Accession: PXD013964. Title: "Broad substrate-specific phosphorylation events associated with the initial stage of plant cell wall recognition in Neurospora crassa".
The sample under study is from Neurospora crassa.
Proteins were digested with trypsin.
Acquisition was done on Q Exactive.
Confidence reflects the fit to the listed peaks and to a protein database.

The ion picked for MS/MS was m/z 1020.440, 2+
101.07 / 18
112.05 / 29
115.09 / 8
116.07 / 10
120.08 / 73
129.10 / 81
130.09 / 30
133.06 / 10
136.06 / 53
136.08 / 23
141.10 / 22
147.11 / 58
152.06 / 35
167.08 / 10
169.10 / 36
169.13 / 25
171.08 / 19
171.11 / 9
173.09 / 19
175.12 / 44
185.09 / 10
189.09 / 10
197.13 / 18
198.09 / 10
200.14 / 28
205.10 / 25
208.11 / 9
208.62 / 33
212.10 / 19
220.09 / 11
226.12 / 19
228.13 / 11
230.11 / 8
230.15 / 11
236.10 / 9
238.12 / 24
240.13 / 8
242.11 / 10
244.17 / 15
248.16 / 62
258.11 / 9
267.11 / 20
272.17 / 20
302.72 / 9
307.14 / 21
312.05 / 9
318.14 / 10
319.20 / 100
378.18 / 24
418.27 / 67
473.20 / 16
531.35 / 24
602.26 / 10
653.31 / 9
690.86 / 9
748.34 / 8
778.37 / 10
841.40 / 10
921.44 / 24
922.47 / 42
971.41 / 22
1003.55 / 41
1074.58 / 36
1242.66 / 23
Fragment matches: 147.11 (y1 +K) | 248.16 (y2 +T) | 319.20 (y3 +A) | 418.27 (y4 +V) | 531.35 (y5 +I) | 1074.58 (y10) | 1242.66 (y12 +PA) | 189.09 (b2 +ST) | 129.10 (y1-H2O) | 130.09 (y1-NH3) | 230.15 (y2-H2O) | 171.08 (b2-H2O) | 318.14 (b3-H2O) | 212.10 (int AAS-H2O) | 230.11 (int AAS) | 240.13 (int PAA) | 101.07 (imm(Q)) | 120.08 (imm(F))
Best match: STFGAS[Phospho]S[Phospho]PAASQQEIVATK
How sure: 85%
Runners-up: S[Phospho]TFGASS[Phospho]PAASQQEIVATK (5%)
The doubt is over which residue is modified.
Mods: phosphorylation on S6 and phosphorylation on S7
Molecular formula: C80H132N22O36P2
Monoisotopic mass: 2038.8650 Da
Explained intensity: 43%
Protein match: Uncharacterized protein (NCU06065, Q7S4Y5)
Neutral mass: 2038.865 Da